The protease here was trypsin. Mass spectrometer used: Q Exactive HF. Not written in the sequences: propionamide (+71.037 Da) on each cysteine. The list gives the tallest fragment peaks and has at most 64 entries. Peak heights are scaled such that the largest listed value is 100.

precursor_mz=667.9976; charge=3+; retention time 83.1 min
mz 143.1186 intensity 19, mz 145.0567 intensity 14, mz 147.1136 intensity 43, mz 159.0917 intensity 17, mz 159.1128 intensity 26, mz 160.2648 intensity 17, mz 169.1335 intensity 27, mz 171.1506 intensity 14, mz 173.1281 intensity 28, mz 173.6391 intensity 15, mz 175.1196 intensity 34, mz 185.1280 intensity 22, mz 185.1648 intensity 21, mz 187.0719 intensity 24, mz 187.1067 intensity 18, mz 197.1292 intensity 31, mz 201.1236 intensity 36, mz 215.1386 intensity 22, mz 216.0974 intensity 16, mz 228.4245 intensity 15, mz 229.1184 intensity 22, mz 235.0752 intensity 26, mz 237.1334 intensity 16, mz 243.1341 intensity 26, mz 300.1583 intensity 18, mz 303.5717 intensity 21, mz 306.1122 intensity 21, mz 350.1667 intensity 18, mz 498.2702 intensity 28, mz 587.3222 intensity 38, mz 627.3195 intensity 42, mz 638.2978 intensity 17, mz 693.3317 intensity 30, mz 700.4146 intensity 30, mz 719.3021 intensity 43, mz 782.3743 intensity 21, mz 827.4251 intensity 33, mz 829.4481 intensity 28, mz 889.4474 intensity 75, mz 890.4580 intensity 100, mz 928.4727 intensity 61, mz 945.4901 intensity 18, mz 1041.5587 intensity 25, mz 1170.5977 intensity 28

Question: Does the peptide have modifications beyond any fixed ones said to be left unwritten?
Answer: Yes: oxidation on M1.

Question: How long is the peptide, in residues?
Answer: It contains 18 residues.

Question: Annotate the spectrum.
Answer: {"y1": 147.11, "b2": 235.08, "internal ALD": 300.16, "b3": 306.11, "y4": 498.27, "y5": 627.32, "b7": 719.30, "y7": 827.43, "y8": 928.47, "y9": 1041.56, "y10": 1170.60}

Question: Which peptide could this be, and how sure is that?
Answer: M[Oxidation]SALDNALELTTVEDHVK - confident